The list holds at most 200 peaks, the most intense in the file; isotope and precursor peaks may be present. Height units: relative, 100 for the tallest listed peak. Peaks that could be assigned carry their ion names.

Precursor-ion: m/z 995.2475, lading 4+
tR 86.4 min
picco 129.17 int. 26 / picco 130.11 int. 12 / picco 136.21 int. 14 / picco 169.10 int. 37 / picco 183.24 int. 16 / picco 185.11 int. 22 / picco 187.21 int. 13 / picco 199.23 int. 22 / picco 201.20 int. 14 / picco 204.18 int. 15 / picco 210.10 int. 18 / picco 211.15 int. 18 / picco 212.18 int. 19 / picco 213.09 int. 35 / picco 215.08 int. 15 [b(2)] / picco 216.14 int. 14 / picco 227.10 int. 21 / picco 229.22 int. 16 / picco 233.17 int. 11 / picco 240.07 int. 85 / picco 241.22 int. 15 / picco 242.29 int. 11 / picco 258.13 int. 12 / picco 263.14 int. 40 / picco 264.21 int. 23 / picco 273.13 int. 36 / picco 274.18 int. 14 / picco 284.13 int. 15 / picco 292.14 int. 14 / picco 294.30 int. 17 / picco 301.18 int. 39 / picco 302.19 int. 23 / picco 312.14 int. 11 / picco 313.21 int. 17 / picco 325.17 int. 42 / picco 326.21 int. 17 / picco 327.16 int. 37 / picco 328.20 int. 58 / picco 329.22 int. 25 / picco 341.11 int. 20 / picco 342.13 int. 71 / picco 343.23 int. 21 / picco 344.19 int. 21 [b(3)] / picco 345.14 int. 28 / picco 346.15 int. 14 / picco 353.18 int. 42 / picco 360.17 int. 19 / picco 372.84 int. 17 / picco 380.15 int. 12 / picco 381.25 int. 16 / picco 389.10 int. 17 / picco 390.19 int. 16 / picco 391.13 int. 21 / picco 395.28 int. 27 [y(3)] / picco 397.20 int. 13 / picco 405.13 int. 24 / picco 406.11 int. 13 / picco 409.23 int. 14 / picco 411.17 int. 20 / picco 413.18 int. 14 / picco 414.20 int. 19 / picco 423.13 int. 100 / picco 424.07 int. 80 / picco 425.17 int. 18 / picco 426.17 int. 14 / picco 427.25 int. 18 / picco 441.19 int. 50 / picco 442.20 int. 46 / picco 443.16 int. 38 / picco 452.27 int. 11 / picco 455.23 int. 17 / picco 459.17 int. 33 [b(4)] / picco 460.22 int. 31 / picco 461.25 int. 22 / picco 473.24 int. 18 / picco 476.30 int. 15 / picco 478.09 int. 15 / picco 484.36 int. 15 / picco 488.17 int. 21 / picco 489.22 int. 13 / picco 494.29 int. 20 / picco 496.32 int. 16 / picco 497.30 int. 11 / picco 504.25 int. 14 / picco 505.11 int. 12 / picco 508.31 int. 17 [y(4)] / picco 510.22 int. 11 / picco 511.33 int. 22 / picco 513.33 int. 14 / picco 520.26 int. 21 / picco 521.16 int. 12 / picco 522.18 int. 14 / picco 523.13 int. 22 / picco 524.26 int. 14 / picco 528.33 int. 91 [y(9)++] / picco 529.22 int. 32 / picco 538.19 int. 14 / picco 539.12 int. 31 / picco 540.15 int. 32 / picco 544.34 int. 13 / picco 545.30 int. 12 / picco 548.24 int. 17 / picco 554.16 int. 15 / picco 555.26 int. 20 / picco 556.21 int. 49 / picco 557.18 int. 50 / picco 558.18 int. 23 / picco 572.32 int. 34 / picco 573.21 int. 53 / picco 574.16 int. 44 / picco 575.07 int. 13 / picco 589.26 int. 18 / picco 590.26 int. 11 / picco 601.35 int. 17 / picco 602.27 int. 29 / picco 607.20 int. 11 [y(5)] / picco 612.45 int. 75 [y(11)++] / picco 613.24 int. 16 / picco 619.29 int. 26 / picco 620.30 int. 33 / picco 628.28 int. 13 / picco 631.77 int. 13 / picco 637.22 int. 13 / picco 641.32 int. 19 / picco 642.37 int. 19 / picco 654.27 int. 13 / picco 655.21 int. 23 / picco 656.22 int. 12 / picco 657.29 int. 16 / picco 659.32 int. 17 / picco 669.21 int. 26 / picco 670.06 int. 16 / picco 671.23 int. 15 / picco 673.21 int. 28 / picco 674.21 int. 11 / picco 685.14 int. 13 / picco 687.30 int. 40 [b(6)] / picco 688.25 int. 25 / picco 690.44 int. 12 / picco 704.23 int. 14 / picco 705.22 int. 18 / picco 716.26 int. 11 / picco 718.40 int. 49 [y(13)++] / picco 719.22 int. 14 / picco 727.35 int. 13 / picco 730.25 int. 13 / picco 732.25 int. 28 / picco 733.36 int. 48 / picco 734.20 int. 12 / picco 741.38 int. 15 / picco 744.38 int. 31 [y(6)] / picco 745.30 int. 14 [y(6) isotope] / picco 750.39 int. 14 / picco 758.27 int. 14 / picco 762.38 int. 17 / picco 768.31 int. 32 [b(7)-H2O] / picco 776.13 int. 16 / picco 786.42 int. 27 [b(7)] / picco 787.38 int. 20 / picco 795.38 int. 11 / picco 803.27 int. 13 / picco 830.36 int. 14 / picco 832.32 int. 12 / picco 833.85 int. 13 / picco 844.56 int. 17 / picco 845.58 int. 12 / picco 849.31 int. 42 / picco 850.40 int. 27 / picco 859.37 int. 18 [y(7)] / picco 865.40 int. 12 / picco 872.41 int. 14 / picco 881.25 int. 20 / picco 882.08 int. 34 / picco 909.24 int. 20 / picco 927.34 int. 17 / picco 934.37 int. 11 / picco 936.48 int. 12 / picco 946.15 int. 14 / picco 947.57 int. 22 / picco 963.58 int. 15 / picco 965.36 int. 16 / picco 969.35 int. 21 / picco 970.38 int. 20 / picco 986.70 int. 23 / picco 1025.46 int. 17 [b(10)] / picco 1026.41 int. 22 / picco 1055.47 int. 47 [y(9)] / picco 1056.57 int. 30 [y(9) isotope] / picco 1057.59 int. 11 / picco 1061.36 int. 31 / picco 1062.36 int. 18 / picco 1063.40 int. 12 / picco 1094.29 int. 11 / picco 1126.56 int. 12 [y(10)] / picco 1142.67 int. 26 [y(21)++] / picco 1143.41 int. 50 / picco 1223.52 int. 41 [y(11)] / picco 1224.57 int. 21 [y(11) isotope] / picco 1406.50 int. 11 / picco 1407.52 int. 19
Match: LTEDDIVPAAIPEN(deam)TNPPLTNPNDPDPAPVDHVITFK
P(correct): 25%
Alternative assignments: LTEDDIVPAAIPENTN(deam)PPLTNPNDPDPAPVDHVITFK (20%); LTEDDIVPAAIPENTNPPLTN(deam)PNDPDPAPVDHVITFK (15%); LTEDDIVPAAIPENTNPPLTNPN(deam)DPDPAPVDHVITFK (15%)
Measured neutral mass: 3976.961 Da

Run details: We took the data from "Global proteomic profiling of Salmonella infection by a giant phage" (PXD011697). The analysed material came from Salmonella phage SPN3US. Sample conditions: material: cells; medium: M9CA medium with glucose. The digest was prepared with trypsin. Tandem mass spectra were obtained on Orbitrap Fusion Lumos. Fragment masses are of low resolution, good to about 0.5 m/z.